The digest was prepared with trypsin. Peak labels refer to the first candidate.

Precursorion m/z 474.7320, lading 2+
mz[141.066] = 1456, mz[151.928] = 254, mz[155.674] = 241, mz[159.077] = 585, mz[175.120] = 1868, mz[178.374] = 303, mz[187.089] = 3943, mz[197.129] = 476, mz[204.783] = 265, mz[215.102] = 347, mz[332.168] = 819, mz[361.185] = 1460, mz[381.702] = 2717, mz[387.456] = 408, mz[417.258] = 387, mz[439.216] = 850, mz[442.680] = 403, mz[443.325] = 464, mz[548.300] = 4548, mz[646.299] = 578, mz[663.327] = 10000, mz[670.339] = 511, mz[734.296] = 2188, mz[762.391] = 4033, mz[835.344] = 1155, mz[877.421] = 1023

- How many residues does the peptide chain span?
  Residues: 8.

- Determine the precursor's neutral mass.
  947.449 Da, calculated as (m/z − 1.00728) × 2.

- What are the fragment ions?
  - 159.077: a2
- 175.120: y1
- 215.102: int DV
- 332.168: y5^2
- 381.702: y6^2
- 417.258: y3
- 439.216: y7^2
- 548.300: y4
- 646.299: y5-NH3
- 663.327: y5
- 762.391: y6
- 877.421: y7

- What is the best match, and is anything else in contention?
  1. ADVDMNKR (confident, 99%)

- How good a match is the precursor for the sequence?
  m/z (calc) = 474.7320; error = 0.0 ppm.

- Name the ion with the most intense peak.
  The peak at m/z 663.327 belongs to y5, i.e. the last 5 residues (DMNKR), charge 1+.

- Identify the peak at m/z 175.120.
  The signal at m/z 175.120 is annotated y1: the last residue (R), charge 1+.